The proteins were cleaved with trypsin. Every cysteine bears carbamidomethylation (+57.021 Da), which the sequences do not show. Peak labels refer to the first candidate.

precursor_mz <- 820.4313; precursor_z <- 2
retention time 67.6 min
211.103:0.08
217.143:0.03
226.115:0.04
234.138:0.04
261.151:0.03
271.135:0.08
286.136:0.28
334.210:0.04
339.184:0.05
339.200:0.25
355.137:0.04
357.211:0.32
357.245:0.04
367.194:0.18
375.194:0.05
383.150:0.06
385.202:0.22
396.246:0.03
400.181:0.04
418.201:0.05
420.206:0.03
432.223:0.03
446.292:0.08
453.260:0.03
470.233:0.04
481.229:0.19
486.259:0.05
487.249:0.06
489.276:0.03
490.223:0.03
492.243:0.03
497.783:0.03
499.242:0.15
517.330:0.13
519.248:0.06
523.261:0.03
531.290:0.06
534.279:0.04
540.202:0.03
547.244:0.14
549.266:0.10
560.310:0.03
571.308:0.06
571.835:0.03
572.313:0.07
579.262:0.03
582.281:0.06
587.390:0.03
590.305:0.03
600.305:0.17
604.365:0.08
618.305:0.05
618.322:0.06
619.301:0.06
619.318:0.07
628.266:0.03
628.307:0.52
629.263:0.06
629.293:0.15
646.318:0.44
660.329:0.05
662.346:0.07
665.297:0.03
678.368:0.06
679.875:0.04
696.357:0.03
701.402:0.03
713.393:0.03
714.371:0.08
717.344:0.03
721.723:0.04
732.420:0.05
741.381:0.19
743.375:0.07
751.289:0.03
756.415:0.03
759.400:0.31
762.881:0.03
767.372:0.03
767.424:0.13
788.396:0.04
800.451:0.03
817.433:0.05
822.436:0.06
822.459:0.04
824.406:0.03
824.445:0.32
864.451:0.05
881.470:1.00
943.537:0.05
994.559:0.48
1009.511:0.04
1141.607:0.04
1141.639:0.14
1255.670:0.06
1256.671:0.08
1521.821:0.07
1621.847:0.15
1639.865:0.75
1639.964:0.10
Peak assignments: y4 at 446.292 | y5 at 517.330 | y6 at 604.365 | y7 at 767.424 | y8 at 824.445 | y9 at 881.470 | y10 at 994.559 | y10++ at 497.783 | y11 at 1141.639 | y11++ at 571.308 | y12 at 1255.670 | b3 at 286.136 | b4 at 385.202 | b5 at 499.242 | b6 at 646.318 | b7 at 759.400 | y9-NH3 at 864.451 | y10-NH3++ at 489.276 | y12-H2O++ at 619.318 | b2-H2O at 211.103 | b4-H2O at 367.194 | b5-H2O at 481.229 | b6-H2O at 628.307 | b6-NH3 at 629.293 | b7-H2O at 741.381 | a4 at 357.211 | a6 at 618.322 | p at 1639.865 | NFIG internal at 432.223 | y12 isotope at 1256.671
Shortlist:
#1 EVGVNFIGGYSALVSK | very high
PTMs: none; Molecular formula: C75H118N18O23; Calculated monoisotopic mass: 1638.8617 Da; Backbone bonds with an ion: 10 of 15; Measured neutral mass: 1638.848 Da